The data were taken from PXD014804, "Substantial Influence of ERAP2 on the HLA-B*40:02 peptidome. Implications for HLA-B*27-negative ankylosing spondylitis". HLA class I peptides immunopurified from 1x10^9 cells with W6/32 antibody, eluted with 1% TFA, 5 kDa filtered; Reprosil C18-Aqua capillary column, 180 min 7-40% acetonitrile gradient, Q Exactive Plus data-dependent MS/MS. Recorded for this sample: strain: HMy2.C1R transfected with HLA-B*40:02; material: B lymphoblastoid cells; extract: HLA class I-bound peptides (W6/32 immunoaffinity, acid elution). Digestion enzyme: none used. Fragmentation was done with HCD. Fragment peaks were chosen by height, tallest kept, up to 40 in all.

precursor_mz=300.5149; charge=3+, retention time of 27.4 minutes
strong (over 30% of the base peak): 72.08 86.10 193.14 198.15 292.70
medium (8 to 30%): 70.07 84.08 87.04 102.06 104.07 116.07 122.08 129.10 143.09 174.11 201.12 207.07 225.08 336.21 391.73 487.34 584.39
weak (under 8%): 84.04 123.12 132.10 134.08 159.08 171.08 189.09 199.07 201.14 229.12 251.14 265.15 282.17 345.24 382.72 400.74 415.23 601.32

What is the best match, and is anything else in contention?
VESPARKL
Assignment confidence: confident, 99%

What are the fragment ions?
70.07 [imm. P] | 72.08 [imm. V] | 84.04 [imm. E-H2O] | 84.08 [imm. K-NH3] | 86.10 [imm. L/I] | 102.06 [imm. E] | 132.10 [y1+] | 201.12 [a2+] | 229.12 [b2+] | 292.70 [y5++] | 336.21 [y6++] | 391.73 [y7-H2O++] | 400.74 [y7++] | 487.34 [y4+] | 584.39 [y5+]

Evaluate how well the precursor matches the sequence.
That is an error of -0.8 ppm, since the calculated m/z is 300.5151.

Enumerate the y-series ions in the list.
y1, y4, y5, y6 and y7.

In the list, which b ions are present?
b2.